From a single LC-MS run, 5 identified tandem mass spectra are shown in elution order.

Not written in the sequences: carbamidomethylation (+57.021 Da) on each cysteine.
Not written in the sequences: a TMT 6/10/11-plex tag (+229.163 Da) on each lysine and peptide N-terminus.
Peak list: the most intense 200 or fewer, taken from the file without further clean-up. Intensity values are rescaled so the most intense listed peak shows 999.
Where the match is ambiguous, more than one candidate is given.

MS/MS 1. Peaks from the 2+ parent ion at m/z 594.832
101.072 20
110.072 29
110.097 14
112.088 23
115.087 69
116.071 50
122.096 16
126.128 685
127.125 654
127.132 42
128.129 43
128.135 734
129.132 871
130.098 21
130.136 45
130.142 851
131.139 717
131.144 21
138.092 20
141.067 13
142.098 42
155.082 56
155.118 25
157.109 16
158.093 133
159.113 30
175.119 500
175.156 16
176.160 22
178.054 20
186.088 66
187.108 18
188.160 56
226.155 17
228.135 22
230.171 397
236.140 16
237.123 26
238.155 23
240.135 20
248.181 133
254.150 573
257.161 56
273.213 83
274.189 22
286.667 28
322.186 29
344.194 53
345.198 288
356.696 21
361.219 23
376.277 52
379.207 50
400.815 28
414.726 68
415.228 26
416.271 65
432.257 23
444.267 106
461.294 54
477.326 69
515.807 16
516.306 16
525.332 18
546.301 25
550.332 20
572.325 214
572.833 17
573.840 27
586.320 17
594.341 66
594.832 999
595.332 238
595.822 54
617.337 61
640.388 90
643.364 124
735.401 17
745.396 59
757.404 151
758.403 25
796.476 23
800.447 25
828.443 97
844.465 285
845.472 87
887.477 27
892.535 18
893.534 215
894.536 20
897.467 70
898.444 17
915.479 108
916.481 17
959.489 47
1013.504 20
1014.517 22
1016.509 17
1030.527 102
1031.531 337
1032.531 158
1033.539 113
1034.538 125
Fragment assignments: y1 +R (175.12); y2 +V (274.19); y3 +S (361.22); y4 +A (432.26); y5 +N (546.30); y6 +A (617.34); y7 +Q (745.40); y8 +V (844.47); b1 +D (345.20); b2 +V (444.27); b3 +Q (572.33); b4 +A (643.36); b5 +N (757.40); b6 +A (828.44); b7 +S (915.48); y1-H2O (157.11); y1-NH3 (158.09); y2-NH3 (257.16); y3-NH3 (344.19); b7-H2O (897.47); b7-NH3 (898.44); a2 (416.27); a6 (800.45); a7 (887.48); prec-NH3++ (586.32); prec++ (594.83); int. SV-CO (159.11); int. AN (186.09); int. SV (187.11); int. VQ (228.14); imm(Q) (101.07); imm(R-NH3) (112.09); cleaved tag (230.17); reporter (126.13); reporter (127.13); reporter (127.13); reporter (128.13); reporter (128.14); reporter (129.13); reporter (130.14); reporter (130.14); reporter (131.14); reporter (131.14); prec++ iso1 (595.33); b5 iso1 (758.40); y8 iso1 (845.47); b7 iso1 (916.48)
Match: DVQANASVR - 99%
Modified residues: only the fixed ones
Molecular formula: C46[13C]4H86N15[15N]O17
Share of listed intensity explained: 73%
Observed mass: 1187.649 Da

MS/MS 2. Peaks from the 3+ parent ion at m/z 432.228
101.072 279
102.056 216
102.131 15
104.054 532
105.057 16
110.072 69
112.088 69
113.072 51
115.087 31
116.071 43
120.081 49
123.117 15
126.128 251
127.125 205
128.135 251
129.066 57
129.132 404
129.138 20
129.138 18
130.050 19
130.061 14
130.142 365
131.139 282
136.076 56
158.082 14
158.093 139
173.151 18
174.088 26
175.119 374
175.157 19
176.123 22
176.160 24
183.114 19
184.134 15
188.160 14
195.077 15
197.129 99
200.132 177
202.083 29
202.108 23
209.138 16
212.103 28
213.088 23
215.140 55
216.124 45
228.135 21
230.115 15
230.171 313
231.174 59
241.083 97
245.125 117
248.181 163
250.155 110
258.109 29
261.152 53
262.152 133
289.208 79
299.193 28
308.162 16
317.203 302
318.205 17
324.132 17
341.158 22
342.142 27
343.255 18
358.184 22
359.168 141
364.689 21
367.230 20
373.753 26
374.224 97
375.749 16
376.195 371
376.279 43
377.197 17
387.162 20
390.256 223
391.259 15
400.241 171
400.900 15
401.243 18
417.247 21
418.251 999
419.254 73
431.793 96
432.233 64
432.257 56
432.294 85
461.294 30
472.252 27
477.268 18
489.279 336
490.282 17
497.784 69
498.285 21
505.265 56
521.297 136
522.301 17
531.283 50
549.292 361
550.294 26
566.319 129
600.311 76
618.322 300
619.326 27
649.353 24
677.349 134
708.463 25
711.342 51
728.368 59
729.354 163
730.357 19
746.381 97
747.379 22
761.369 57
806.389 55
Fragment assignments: y1 +R (175.12); y2 +S (262.15); y3 +N (376.20); y4 +L (489.28); y5 +E (618.32); y6 +Q (746.38); b1 +S (317.20); b2 +T (418.25); b3 +M (549.29); b4 +Q (677.35); b5 +E (806.39); y1-NH3 (158.09); y2-NH3 (245.13); y3-H2O (358.18); y3-NH3 (359.17); y4-NH3 (472.25); y5-H2O (600.31); y6-H2O (728.37); y6-NH3 (729.35); y6-H2O++ (364.69); b2-H2O (400.24); b3-H2O (531.28); a1 (289.21); a2 (390.26); a3 (521.30); a4 (649.35); int. NS-CO (174.09); int. NS (202.08); int. LN (228.14); int. QE-CO (230.12); int. QE (258.11); imm(Q) (101.07); imm(E) (102.06); imm(M) (104.05); imm(R-NH3) (112.09); cleaved tag (230.17); reporter (126.13); reporter (127.13); reporter (128.14); reporter (129.13); reporter (129.14); reporter (129.14); reporter (130.14); reporter (131.14); imm(M) iso1 (105.06); y1 iso1 (176.12); cleaved tag iso1 (231.17); b1 iso1 (318.21); y3 iso1 (377.20); a2 iso1 (391.26); b2-H2O iso1 (401.24); b2 iso1 (419.25); y4 iso1 (490.28); a3 iso1 (522.30); b3 iso1 (550.29); y5 iso1 (619.33); y6-NH3 iso1 (730.36); y6 iso1 (747.38)
Match: STMQELNSR - 99%
Modified residues: only the fixed ones
Molecular formula: C49[13C]4H92N15[15N]O19S
Share of listed intensity explained: 77%
Observed mass: 1293.662 Da

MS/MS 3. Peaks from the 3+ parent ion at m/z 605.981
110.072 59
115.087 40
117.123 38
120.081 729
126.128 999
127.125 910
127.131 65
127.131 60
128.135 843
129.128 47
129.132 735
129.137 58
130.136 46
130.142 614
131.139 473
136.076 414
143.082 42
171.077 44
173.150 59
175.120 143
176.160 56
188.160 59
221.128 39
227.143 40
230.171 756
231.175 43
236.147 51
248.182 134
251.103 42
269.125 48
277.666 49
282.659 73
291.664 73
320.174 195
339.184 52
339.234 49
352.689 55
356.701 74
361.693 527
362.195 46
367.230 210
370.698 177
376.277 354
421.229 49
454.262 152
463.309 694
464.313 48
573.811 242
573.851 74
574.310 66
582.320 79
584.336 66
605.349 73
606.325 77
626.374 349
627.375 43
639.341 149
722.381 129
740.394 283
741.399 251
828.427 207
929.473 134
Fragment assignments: y1 +K (376.28); y2 +S (463.31); y3 +Y (626.37); y5 +SD (828.43); y6 +T (929.47); b1 +H (367.23); b2 +S (454.26); b3 +Q (582.32); b3++ (291.66); b4 +G (639.34); b4++ (320.17); b5 +T (740.39); b5++ (370.70); b3-H2O++ (282.66); b5-H2O (722.38); b5-H2O++ (361.69); a1 (339.23); int. YS (251.10); imm(H) (110.07); imm(F) (120.08); imm(Y) (136.08); cleaved tag (230.17); reporter (126.13); reporter (127.13); reporter (127.13); reporter (127.13); reporter (128.14); reporter (129.13); reporter (129.13); reporter (129.14); reporter (130.14); reporter (130.14); reporter (131.14); cleaved tag iso1 (231.18); b5-H2O++ iso1 (362.20); y2 iso1 (464.31); y3 iso1 (627.38); b5 iso1 (741.40)
Match: HSQGTFTSDYSK - 99%
Modified residues: only the fixed ones
Molecular formula: C74[13C]8H124N18[15N]2O26
Share of listed intensity explained: 87%
Observed mass: 1814.921 Da

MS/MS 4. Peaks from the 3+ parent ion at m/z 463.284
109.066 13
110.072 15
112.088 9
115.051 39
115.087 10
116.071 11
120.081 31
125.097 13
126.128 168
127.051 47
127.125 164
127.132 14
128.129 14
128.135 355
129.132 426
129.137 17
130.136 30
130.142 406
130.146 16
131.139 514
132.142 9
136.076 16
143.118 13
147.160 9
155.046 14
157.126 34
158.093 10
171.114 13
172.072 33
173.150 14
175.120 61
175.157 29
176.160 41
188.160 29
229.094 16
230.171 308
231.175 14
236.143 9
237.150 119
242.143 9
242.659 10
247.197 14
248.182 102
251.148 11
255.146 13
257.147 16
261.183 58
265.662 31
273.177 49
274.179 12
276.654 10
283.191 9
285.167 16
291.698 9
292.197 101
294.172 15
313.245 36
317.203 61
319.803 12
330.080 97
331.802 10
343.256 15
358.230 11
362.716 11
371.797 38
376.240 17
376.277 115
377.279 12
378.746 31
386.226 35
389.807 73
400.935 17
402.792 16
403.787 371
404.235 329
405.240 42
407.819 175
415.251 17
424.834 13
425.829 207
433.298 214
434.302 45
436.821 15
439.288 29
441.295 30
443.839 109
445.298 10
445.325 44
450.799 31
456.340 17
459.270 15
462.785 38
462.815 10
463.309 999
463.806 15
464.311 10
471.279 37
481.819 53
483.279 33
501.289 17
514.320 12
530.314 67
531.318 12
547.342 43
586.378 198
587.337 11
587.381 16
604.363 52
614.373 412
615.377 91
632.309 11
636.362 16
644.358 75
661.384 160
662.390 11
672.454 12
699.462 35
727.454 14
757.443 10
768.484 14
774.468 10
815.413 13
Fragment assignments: y1 +K (376.28); y2 +G (433.30); y3 +N (547.34); y4 +G (604.36); y5 +G (661.38); y6 +L (774.47); b1 +S (317.20); b2 +S (404.24); b3 +P (501.29); b4 +L (614.37); b5 +L (727.45); y3-NH3 (530.31); y3-NH3++ (265.66); y4-NH3 (587.34); y4-NH3++ (294.17); y5-NH3 (644.36); y6-NH3 (757.44); b2-H2O (386.23); b3-H2O (483.28); a2 (376.24); a4 (586.38); a5 (699.46); int. GGN (229.09); cleaved tag (230.17); reporter (126.13); reporter (127.13); reporter (127.13); reporter (128.13); reporter (128.14); reporter (129.13); reporter (129.14); reporter (130.14); reporter (130.14); reporter (130.15); reporter (131.14); reporter iso1 (132.14); cleaved tag iso1 (231.18); y1 iso1 (377.28); b2 iso1 (405.24); y2 iso1 (434.30); y3-NH3 iso1 (531.32); a4 iso1 (587.38); b4 iso1 (615.38); y5 iso1 (662.39)
Match: SSPLLGGNGK - 99%
Modified residues: only the fixed ones
Molecular formula: C55[13C]8H108N14[15N]2O18
Share of listed intensity explained: 55%
Observed mass: 1386.830 Da

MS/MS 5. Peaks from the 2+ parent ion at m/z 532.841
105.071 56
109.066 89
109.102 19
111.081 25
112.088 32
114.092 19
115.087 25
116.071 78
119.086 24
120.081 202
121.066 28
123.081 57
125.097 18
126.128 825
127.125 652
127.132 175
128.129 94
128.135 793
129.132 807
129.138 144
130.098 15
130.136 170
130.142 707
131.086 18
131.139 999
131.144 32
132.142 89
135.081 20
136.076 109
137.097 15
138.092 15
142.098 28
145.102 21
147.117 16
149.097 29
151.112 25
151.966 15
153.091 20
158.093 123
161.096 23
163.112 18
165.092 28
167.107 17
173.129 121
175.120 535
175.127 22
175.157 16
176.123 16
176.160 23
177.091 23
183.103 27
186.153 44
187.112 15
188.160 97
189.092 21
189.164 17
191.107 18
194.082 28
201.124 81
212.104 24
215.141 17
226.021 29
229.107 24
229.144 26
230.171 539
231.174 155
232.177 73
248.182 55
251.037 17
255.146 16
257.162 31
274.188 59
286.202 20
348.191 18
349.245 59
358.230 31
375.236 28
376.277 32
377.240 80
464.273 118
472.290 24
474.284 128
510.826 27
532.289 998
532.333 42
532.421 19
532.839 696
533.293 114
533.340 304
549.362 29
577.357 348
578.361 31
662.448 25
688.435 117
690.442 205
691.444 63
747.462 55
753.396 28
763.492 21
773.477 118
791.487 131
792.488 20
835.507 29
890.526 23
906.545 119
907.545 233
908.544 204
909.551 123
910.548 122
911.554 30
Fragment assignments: y1 +R (175.12); y2 +V (274.19); y3 +T (375.24); y6 +SIL (688.44); b1 +F (377.24); b2 +S (464.27); b3 +I (577.36); b4 +L (690.44); b5 +T (791.49); y1-NH3 (158.09); y2-NH3 (257.16); b5-H2O (773.48); a1 (349.25); a3 (549.36); a4 (662.45); a5 (763.49); prec++ (532.84); int. SI-CO (173.13); int. SI (201.12); int. LT (215.14); imm(R-NH3) (112.09); imm(F) (120.08); cleaved tag (230.17); reporter (126.13); reporter (127.13); reporter (127.13); reporter (128.13); reporter (128.14); reporter (129.13); reporter (129.14); reporter (130.14); reporter (130.14); reporter (131.14); reporter (131.14); reporter iso1 (132.14); y1 iso1 (176.12); cleaved tag iso1 (231.17); prec++ iso1 (533.34); b3 iso1 (578.36); b4 iso1 (691.44); b5 iso1 (792.49)
Match: FSILTVR - 95%
Modified residues: only the fixed ones
Molecular formula: C47[13C]4H86N11[15N]O12
Share of listed intensity explained: 72%
Observed mass: 1063.667 Da

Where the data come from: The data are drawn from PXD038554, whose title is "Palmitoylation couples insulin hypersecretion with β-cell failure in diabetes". The material is from Mus musculus. The sample: material: pancreatic islets; extract: acyl-RAC palmitoylated protein enrichment. enzyme=trypsin. Instrument of acquisition: Q Exactive HF.